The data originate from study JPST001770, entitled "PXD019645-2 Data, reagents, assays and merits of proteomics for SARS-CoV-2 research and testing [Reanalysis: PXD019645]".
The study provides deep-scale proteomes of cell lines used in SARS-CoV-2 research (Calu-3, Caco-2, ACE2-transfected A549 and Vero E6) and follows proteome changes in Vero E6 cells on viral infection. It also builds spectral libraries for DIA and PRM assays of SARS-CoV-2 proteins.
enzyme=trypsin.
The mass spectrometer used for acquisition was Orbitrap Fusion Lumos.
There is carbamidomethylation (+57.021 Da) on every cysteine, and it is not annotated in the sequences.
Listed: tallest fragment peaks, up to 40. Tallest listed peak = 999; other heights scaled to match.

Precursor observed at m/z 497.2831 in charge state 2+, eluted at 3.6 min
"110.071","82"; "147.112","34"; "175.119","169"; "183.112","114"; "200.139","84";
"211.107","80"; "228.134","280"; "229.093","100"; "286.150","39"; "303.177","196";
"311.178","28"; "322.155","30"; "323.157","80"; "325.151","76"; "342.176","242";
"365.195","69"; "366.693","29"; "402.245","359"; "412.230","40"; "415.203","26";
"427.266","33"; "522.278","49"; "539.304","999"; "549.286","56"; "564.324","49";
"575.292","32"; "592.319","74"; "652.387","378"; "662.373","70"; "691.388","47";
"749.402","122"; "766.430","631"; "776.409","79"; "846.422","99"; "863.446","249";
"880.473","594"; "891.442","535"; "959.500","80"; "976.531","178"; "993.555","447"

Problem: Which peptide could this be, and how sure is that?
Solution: LNNLHVQR
Chance of being right: 0.99

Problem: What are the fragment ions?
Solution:
H immonium 110.071
y1 175.119
a2 200.139
b2-NH3 211.107
b2 228.134
internal-NN 229.093
y2-NH3 286.150
y2 303.177
b3-NH3 325.151
b3 342.176
internal-NLH 365.195
y3 402.245
y4-NH3 522.278
y4 539.304
a5 564.324
b5-NH3 575.292
b5 592.319
y5 652.387
b6 691.388
y6-NH3 749.402
y6 766.430
y7-NH3 863.446
y7 880.473
precursor 993.555